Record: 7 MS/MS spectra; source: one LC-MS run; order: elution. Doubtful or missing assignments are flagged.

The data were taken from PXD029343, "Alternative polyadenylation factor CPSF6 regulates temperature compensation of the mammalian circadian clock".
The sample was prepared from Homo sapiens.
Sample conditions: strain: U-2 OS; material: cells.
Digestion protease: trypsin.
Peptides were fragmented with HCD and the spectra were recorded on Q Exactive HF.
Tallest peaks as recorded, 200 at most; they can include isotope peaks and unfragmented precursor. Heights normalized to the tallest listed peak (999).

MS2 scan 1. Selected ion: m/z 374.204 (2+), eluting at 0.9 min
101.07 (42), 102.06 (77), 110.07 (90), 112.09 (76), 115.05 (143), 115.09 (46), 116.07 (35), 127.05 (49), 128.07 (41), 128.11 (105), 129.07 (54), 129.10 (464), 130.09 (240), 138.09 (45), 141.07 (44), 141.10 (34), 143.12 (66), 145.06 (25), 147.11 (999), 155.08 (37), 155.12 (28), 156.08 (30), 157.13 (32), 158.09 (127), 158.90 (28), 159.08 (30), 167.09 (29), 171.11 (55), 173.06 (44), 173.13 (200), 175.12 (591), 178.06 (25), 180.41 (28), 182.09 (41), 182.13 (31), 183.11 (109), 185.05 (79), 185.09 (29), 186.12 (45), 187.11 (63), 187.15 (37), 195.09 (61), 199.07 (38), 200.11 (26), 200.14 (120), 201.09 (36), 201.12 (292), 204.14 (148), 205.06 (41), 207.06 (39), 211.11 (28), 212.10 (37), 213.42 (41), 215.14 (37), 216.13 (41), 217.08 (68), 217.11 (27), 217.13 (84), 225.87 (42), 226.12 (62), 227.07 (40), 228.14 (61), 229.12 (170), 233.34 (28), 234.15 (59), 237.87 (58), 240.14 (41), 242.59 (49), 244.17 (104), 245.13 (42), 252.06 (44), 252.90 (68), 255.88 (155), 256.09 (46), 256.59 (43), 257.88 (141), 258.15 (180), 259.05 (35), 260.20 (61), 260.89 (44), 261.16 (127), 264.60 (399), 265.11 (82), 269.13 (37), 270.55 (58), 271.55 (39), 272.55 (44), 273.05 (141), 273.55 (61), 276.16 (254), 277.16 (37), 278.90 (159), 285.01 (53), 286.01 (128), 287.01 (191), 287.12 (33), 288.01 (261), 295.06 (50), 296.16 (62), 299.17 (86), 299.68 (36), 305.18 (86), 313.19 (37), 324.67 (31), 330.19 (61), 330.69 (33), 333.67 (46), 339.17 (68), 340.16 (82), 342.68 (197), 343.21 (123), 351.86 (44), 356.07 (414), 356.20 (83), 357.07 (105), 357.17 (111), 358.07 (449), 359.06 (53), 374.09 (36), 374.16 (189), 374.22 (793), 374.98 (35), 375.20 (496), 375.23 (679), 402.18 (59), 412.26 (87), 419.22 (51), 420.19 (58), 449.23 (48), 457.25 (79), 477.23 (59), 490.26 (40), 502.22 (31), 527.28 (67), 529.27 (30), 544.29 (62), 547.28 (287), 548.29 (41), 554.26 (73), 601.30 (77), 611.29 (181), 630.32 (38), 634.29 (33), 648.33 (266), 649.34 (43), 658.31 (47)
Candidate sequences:
#1 VTGANTGK | confident, 99%
Cleavages seen: 7 of 7
Ions assigned:
y1-H2O 129.10
y1-NH3 130.09
y1 147.11
a2 173.13
b2-H2O 183.11
y2-H2O 186.12
y2-NH3 187.11
b2 201.12
y2 204.14
b3-H2O 240.14
b3 258.15
y3 305.18
y7²⁺ 324.67
y4 419.22
y5 490.26
y6 547.28
y6 M+1 548.29
y7-H2O 630.32
y7 648.33
y7 M+1 649.34

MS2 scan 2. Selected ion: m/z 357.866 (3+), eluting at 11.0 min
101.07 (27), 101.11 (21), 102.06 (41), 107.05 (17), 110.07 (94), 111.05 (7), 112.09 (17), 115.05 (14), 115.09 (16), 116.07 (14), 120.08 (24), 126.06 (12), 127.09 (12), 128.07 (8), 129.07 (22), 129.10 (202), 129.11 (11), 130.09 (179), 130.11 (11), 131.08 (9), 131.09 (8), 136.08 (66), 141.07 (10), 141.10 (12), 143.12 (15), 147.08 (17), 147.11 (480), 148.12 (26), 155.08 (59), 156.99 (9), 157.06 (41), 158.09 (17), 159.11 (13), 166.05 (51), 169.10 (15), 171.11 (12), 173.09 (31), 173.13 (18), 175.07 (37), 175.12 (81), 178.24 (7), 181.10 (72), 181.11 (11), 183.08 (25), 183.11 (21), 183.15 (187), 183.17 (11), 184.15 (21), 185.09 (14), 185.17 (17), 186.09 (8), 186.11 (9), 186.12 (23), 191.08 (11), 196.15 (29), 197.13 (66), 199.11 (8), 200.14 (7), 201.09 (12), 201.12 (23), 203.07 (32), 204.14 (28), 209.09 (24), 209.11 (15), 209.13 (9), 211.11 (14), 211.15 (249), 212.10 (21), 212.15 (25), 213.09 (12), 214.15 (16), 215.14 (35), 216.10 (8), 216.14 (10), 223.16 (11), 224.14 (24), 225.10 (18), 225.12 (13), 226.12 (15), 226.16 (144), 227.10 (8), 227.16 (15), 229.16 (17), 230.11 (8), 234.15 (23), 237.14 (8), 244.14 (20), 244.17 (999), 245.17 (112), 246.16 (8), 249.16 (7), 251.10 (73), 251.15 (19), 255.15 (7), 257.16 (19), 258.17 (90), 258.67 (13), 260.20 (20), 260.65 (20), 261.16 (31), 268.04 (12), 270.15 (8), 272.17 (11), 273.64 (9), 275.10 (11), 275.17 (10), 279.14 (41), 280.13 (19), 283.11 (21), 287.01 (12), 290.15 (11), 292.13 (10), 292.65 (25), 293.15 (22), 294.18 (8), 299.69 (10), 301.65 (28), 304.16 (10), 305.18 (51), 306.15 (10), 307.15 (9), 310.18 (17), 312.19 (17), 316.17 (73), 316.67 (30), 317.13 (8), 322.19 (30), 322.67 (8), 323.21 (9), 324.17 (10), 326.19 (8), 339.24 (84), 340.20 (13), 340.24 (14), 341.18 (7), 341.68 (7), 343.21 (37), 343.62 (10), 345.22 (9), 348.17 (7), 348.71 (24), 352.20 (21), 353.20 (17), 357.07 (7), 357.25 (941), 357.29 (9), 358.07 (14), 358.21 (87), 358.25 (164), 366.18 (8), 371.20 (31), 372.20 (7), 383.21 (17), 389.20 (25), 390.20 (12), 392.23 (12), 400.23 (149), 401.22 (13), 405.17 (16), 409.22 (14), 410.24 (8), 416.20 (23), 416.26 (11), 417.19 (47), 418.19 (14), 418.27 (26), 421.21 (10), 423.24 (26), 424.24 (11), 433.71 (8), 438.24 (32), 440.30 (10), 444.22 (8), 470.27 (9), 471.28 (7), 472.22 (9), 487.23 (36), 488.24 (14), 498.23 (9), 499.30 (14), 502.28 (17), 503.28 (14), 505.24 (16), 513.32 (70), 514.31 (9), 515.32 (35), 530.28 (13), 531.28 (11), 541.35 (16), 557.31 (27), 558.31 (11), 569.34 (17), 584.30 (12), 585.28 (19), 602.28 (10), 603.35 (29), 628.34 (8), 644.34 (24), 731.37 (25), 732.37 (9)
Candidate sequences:
#1 QLVSSSVHSK | confident, 99%
Cleavages seen: 7 of 9
Ions assigned:
a1 101.07
imm(K) 101.11
imm(H) 110.07
y1-H2O 129.10
y1-NH3 130.09
y1-H2O M+1 130.11
y1-NH3 M+1 131.09
y1 147.11
y1 M+1 148.12
y3²⁺ 186.11
a2 214.15
y2-H2O 216.14
b2-H2O 224.14
b2-NH3 225.12
y2 234.15
y6²⁺ 322.67
b3-H2O 323.21
y7²⁺ 366.18
y3 371.20
y4 470.27
y5 557.31
y5 M+1 558.31
b6-H2O 584.30
y6 644.34
y7 731.37
y7 M+1 732.37

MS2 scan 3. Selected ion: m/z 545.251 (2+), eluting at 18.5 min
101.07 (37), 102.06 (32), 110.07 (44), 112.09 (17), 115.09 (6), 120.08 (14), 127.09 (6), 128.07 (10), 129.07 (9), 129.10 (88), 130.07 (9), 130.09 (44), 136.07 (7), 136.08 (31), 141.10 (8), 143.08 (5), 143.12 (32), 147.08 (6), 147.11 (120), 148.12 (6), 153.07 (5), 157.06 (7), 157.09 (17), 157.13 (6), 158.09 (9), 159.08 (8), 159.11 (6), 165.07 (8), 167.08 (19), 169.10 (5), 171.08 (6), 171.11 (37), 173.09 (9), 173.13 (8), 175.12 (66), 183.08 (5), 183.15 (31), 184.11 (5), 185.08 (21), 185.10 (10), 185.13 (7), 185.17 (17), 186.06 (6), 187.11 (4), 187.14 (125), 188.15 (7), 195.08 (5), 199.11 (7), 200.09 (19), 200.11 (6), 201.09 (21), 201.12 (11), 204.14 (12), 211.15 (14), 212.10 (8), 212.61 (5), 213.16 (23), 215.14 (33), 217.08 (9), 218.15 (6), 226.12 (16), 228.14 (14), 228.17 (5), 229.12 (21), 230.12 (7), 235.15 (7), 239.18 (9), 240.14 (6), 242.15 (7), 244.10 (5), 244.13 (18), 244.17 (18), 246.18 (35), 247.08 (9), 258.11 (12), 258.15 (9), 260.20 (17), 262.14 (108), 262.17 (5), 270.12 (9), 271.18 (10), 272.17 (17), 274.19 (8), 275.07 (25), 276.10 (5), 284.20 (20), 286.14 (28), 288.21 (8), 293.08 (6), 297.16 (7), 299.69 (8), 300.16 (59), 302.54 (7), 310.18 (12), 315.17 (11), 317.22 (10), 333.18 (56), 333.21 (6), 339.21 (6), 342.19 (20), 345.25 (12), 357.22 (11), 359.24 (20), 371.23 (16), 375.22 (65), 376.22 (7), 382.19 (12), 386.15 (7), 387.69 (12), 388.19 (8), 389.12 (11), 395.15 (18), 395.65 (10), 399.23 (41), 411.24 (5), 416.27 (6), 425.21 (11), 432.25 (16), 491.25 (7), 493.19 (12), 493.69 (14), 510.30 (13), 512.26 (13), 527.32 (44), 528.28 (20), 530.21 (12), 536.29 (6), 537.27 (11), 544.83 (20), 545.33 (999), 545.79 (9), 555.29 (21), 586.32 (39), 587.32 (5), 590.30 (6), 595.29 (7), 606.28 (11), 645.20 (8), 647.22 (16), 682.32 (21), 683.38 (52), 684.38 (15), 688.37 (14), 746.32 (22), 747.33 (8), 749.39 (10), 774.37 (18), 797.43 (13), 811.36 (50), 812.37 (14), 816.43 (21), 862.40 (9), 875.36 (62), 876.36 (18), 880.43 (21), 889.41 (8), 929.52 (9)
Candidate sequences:
#1 TLESM[+15.9949]SSYR | confident, 98%
Cleavages seen: 5 of 8
Ions assigned:
imm(E) 102.06
imm(R-NH3) 112.09
imm(Y) 136.08
y1-NH3 158.09
y1 175.12
a2 187.14
a2 M+1 188.15
b2 215.14
y3 425.21
y4 512.26
y6 746.32
y7-CH4SO 811.36
y7-CH4SO M+1 812.37
y7 875.36
y7 M+1 876.36

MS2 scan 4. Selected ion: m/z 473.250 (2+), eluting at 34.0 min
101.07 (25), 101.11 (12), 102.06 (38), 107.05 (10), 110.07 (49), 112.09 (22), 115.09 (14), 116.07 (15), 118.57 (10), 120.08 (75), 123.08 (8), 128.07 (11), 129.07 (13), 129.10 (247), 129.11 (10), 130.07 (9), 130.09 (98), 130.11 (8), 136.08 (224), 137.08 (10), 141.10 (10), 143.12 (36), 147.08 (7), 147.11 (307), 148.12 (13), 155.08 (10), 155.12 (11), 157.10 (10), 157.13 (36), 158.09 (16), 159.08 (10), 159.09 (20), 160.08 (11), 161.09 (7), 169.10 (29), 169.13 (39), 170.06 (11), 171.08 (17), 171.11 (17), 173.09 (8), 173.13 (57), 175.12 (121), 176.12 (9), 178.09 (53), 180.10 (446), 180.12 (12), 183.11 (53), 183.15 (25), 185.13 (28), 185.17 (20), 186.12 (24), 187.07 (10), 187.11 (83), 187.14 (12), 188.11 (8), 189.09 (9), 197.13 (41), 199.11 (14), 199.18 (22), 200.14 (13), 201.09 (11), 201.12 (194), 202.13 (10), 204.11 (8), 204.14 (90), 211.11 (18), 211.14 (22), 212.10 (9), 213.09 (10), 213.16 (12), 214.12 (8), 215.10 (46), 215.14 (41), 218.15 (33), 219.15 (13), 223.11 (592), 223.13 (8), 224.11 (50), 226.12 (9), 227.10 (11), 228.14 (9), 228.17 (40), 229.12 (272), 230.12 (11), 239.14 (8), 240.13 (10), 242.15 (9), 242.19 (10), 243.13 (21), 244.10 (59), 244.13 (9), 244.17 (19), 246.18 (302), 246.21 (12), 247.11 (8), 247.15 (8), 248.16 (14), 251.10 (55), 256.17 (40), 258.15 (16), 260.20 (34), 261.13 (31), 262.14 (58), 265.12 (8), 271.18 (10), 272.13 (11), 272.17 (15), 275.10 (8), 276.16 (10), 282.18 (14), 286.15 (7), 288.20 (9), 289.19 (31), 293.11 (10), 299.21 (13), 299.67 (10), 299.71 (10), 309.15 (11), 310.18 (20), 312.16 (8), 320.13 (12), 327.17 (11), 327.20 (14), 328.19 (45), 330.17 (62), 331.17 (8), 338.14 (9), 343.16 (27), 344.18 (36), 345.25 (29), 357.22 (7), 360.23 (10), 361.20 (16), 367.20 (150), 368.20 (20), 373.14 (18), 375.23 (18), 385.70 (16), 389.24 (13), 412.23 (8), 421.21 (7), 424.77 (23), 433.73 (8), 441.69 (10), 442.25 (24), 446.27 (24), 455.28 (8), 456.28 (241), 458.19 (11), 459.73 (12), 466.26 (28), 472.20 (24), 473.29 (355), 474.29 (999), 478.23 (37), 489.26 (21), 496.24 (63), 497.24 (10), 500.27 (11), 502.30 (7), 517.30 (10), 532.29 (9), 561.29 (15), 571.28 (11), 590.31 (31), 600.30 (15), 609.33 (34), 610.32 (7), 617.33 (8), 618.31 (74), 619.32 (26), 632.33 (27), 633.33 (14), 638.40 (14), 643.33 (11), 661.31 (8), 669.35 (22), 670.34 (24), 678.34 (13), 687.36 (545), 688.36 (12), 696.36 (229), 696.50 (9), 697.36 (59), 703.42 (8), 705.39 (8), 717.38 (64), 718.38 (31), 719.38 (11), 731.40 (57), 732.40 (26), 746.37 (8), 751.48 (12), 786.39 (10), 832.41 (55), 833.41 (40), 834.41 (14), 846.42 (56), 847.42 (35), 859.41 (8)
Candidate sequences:
#1 VDVDQLEK | fairly confident, 90%
Cleavages seen: 7 of 7
Ions assigned:
imm(Q) 101.07
imm(K) 101.11
imm(E) 102.06
y1-H2O 129.10
y1-NH3 130.09
y1 147.11
y1 M+1 148.12
a2 187.11
a2 M+1 188.11
b2 215.10
y2-H2O 258.15
y2 276.16
y3 389.24
y4-NH3 500.27
y4 517.30
y5 632.33
y5 M+1 633.33
b6 670.34
y6 731.40
y6 M+1 732.40
y7 846.42
y7 M+1 847.42

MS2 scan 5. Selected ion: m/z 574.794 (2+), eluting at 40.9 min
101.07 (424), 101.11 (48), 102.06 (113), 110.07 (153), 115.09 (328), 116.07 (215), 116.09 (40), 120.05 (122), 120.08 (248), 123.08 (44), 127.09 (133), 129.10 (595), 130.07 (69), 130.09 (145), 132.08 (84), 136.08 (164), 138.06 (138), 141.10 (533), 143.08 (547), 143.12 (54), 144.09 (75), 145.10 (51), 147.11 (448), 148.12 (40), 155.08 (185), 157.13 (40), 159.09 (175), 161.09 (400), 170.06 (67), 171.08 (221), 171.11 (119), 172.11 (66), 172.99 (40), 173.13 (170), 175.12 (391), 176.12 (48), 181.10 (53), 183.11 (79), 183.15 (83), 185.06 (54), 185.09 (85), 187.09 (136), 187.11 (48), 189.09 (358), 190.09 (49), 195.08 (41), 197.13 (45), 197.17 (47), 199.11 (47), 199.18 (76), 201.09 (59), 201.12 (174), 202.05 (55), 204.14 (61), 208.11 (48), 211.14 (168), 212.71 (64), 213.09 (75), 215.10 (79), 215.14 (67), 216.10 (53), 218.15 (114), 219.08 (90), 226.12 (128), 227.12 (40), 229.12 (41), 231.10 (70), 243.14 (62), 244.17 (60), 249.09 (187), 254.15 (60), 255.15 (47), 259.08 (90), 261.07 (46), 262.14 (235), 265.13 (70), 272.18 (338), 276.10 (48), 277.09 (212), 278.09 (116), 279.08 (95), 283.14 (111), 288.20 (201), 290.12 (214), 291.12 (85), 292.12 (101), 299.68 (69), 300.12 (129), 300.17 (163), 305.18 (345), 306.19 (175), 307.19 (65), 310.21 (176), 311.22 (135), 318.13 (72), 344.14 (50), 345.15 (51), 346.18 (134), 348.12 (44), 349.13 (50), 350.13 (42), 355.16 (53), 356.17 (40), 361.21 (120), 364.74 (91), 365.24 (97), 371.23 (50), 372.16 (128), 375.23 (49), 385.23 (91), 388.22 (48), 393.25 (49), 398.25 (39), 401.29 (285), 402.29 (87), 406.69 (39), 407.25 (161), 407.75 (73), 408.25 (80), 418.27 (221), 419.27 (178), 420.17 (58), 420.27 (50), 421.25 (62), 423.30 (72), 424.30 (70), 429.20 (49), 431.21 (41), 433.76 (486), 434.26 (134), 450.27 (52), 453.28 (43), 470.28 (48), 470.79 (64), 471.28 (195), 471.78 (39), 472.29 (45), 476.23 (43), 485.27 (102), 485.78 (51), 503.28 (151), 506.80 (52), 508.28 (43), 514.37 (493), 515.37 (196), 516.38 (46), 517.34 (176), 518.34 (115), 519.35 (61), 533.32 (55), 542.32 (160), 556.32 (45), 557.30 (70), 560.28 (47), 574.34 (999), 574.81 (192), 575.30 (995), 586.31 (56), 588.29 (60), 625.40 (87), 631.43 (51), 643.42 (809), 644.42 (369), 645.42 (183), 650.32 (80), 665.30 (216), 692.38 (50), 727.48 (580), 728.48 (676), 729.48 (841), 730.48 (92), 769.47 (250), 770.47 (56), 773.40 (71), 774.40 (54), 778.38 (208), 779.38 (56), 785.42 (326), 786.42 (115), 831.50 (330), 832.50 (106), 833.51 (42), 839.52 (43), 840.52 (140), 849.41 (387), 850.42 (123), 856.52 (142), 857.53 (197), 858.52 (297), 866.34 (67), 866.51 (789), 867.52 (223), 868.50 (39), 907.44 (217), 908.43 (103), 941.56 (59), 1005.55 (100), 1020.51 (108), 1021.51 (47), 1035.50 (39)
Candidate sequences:
#1 LWAQM[+15.9949]QIDK | fairly confident, 90%
Cleavages seen: 8 of 8
Ions assigned:
imm(Q) 101.07
imm(K) 101.11
y1-H2O 129.10
y1-NH3 130.09
y1 147.11
y1 M+1 148.12
imm(W) 159.09
y4-H2O²⁺ 243.14
y2 262.14
a2 272.18
b2 300.17
y3 375.23
y4-H2O 485.27
y4 503.28
y5 650.32
y6 778.38
y6 M+1 779.38
y7-CH4SO 785.42
y7-CH4SO M+1 786.42
y7 849.41
y7 M+1 850.42
y8 1035.50
Apparently also in the isolation window: AAM[+15.9949]EPIVISAK (2+, m/z 573.32): b2 143.08, y2 218.15, b3 290.12, y3 305.18, y4 418.27, y5 517.34, y7 727.48, y8 856.52

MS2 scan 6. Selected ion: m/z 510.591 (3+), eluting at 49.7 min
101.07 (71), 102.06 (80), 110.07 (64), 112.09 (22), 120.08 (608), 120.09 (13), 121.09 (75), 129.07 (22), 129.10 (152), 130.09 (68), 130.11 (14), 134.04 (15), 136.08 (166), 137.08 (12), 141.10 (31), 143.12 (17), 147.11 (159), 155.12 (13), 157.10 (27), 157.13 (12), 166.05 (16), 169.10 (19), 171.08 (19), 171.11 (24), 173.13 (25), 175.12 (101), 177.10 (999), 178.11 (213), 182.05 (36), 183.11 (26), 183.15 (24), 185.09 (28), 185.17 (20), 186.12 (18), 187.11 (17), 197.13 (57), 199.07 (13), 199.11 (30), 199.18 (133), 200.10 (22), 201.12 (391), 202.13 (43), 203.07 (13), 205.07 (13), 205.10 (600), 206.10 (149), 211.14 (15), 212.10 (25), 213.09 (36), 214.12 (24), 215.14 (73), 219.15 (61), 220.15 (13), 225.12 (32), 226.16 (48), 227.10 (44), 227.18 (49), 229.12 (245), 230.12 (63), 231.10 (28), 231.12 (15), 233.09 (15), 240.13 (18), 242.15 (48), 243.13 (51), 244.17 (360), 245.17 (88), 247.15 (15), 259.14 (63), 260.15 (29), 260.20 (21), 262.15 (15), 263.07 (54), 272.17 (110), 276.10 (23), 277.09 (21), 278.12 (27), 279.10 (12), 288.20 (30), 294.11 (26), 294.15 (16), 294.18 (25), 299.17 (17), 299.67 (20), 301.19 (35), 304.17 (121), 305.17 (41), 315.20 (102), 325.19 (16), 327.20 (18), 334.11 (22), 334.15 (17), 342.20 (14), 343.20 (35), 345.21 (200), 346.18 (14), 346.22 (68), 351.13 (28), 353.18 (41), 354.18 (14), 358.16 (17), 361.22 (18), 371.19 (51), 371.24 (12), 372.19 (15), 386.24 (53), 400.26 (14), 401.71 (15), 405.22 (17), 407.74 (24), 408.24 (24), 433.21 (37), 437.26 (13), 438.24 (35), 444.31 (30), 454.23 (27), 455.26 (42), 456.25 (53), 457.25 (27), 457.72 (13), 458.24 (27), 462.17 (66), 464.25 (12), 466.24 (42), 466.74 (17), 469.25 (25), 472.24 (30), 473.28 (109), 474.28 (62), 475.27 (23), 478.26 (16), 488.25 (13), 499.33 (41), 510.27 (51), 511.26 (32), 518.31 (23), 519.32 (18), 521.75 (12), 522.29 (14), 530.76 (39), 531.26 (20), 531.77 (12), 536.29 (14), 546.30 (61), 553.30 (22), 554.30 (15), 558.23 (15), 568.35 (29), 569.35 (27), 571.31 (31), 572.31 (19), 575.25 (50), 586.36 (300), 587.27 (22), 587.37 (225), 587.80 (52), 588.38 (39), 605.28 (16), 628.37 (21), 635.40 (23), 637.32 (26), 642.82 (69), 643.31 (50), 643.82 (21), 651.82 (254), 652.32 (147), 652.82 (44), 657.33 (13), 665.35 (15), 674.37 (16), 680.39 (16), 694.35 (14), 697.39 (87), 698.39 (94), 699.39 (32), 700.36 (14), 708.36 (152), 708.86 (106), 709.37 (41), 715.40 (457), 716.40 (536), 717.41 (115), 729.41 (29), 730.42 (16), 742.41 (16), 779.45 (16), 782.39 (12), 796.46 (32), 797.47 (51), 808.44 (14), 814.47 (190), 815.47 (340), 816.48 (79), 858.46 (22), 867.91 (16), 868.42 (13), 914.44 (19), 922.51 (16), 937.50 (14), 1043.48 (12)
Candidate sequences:
#1 DM[+15.9949]AQLPETEIAPAK | leaning, 75%
#2 DM[+15.9949]AQLPETEIAAPK | doubtful, 15%
These differ by one swap of neighbours.
Ions assigned (top candidate):
imm(Q) 101.07
imm(E) 102.06
y1-H2O 129.10
y1-NH3 130.09
y1-H2O M+1 130.11
y1 147.11
b2-CH4SO 199.07
y2-NH3 201.12
y2-NH3 M+1 202.13
b2 263.07
y3 315.20
b3 334.11
y4 386.24
b4 462.17
y9-H2O²⁺ 469.25
y13³⁺ 472.24
y9²⁺ 478.26
y5 499.33
b5-NH3 558.23
b5 575.25
y6 628.37
y7 729.41
y7 M+1 730.42
y8 858.46
y9-H2O 937.50
Apparently also in the isolation window: GFVEIQTPK (2+, m/z 509.78): b2 205.10, y2 244.17, b3 304.17, y3 345.21, b4 433.21, y4 473.28, y5 586.36, y6 715.40, y7 814.47

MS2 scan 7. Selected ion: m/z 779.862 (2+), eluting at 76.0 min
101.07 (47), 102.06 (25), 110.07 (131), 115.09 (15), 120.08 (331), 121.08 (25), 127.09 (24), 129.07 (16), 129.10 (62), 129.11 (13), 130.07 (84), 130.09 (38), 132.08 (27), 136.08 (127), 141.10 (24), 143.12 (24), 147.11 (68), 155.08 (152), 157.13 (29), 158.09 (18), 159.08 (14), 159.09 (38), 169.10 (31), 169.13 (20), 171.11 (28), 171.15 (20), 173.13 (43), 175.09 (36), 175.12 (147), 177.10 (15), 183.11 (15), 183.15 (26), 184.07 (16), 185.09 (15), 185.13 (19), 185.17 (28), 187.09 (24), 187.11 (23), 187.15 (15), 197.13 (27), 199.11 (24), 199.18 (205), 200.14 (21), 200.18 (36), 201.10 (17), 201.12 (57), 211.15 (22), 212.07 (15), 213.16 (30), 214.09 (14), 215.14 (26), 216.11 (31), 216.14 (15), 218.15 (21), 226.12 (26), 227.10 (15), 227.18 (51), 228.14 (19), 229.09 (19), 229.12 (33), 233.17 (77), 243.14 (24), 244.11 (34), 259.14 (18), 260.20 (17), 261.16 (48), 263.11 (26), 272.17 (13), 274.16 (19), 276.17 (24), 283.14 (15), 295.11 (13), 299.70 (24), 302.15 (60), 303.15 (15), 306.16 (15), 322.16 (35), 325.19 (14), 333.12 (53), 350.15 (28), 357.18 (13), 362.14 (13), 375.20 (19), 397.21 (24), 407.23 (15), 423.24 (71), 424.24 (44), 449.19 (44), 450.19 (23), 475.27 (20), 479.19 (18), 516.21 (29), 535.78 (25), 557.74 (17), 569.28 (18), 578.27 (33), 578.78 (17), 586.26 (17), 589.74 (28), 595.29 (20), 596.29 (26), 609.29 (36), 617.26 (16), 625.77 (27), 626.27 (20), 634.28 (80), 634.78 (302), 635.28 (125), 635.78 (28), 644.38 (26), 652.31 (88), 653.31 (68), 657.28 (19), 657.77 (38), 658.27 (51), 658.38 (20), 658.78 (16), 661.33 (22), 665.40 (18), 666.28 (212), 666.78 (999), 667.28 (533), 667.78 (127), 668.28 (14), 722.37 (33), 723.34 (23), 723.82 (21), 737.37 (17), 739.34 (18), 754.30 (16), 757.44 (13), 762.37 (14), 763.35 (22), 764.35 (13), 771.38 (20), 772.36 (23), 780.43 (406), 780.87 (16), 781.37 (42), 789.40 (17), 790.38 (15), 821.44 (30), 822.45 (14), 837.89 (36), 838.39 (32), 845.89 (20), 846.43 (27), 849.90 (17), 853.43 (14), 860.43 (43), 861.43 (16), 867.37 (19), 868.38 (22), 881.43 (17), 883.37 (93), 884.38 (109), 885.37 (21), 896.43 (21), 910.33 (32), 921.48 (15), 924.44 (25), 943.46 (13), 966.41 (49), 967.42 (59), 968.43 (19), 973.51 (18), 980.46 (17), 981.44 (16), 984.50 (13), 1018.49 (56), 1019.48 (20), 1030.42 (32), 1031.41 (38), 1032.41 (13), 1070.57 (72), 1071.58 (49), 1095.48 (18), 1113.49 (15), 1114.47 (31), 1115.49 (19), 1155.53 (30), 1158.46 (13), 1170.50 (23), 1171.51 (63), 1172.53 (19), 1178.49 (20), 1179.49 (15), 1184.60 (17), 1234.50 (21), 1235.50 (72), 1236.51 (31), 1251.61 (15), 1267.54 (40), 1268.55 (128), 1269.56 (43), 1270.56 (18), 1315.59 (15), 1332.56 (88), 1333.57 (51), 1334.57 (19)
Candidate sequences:
#1 GWDDTYVLSDM[+15.9949]LK | fairly confident, 90%
Cleavages seen: 8 of 12
Ions assigned:
y1-H2O 129.10
y1-NH3 130.09
imm(Y) 136.08
y1 147.11
imm(W) 159.09
a2 216.11
b2 244.11
y2 260.20
y3 407.23
y5 609.29
y6 722.37
y7-CH4SO 757.44
y7 821.44
y8 984.50
y11-CH4SO 1251.61
y11 1315.59